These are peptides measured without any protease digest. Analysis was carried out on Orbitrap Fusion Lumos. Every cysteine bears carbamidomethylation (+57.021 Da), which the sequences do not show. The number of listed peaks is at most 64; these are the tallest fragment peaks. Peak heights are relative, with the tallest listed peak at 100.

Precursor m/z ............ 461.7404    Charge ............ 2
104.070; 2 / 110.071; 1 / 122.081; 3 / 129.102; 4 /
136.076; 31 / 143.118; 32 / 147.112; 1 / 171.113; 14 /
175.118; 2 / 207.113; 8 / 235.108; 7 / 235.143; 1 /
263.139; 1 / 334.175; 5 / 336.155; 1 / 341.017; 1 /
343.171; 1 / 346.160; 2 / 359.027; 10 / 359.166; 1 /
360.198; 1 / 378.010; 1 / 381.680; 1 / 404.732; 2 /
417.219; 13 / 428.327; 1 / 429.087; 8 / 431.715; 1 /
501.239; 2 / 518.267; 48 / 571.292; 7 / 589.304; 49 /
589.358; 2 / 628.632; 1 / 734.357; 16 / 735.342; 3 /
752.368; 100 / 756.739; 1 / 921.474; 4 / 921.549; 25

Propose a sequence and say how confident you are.
AVYATGNAR
Match confidence: almost certain, 99%
Runners-up: none

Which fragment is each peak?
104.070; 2 unknown / 110.071; 1 unknown / 122.081; 3 unknown / 129.102; 4 unknown /
136.076; 31 immonium Y / 143.118; 32 a2 / 147.112; 1 unknown / 171.113; 14 b2 /
175.118; 2 y1 / 207.113; 8 internal YA-CO / 235.108; 7 internal YA / 235.143; 1 internal VY-CO /
263.139; 1 internal VY / 334.175; 5 b3 / 336.155; 1 internal YAT / 341.017; 1 unknown /
343.171; 1 y3-NH3 / 346.160; 2 unknown / 359.027; 10 unknown / 359.166; 1 unknown /
360.198; 1 y3 / 378.010; 1 unknown / 381.680; 1 unknown / 404.732; 2 unknown /
417.219; 13 y4 / 428.327; 1 unknown / 429.087; 8 unknown / 431.715; 1 unknown /
501.239; 2 y5-NH3 / 518.267; 48 y5 / 571.292; 7 y6-H2O / 589.304; 49 y6 /
589.358; 2 unknown / 628.632; 1 unknown / 734.357; 16 y7-H2O / 735.342; 3 y7-NH3 /
752.368; 100 y7 / 756.739; 1 unknown / 921.474; 4 unknown / 921.549; 25 unknown